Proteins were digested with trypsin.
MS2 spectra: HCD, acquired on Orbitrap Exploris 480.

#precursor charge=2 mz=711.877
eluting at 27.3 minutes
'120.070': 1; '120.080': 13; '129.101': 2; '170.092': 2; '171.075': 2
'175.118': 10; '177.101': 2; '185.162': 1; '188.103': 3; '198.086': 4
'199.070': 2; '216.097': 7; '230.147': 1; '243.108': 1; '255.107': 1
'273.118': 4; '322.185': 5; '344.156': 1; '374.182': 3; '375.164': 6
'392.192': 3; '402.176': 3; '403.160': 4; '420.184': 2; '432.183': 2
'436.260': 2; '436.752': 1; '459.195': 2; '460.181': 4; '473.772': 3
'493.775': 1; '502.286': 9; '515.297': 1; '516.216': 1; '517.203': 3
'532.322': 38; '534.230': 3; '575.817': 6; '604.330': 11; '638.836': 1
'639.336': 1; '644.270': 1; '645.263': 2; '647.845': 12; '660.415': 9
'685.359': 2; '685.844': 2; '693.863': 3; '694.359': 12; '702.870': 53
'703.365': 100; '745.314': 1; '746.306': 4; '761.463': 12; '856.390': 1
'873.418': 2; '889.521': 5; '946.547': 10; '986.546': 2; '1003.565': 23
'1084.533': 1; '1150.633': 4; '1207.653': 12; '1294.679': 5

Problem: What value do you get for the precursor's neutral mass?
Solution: The value is 1421.739 Da, the product of (m/z − 1.00728) and 2.

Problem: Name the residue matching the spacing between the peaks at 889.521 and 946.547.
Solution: gap=57.026; residue=glycine (G); residue mass=57.021

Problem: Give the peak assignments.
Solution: 175.118: y1 | 322.185: y2 | 532.322: y4 | 660.415: y5 | 761.463: y6 | 889.521: y7 | 946.547: y8 | 473.772: y8^2+ | 1003.565: y9 | 502.286: y9^2+ | 1150.633: y10 | 575.817: y10^2+ | 1207.653: y11 | 604.330: y11^2+ | 1294.679: y12 | 647.845: y12^2+ | 216.097: b2 | 273.118: b3 | 420.184: b4 | 534.230: b6 | 515.297: y4-NH3 | 436.260: y7-H2O^2+ | 436.752: y7-NH3^2+ | 986.546: y9-NH3 | 493.775: y9-NH3^2+ | 638.836: y12-H2O^2+ | 639.336: y12-NH3^2+ | 198.086: b2-H2O | 199.070: b2-NH3 | 255.107: b3-H2O | 402.176: b4-H2O | 403.160: b4-NH3 | 459.195: b5-H2O | 460.181: b5-NH3 | 516.216: b6-H2O | 517.203: b6-NH3 | 644.270: b7-H2O | 645.263: b7-NH3 | 746.306: b8-NH3 | 873.418: b9-H2O | 1084.533: b11-NH3 | 188.103: a2 | 392.192: a4 | 702.870: precursor-H2O^2+ | 703.365: precursor-NH3^2+ | 230.147: internal TK | 243.108: internal GGQ | 344.156: internal GGQT | 120.080: imm F

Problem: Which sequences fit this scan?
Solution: QSGFGGQTKPIFR
Probability: 0.99
Other possibilities: n/a

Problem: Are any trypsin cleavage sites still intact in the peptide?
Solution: It has none.

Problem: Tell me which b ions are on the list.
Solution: b2, b3, b4 and b6.

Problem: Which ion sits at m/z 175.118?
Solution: The peak at m/z 175.118 is y1: the last residue (R), charge 1+.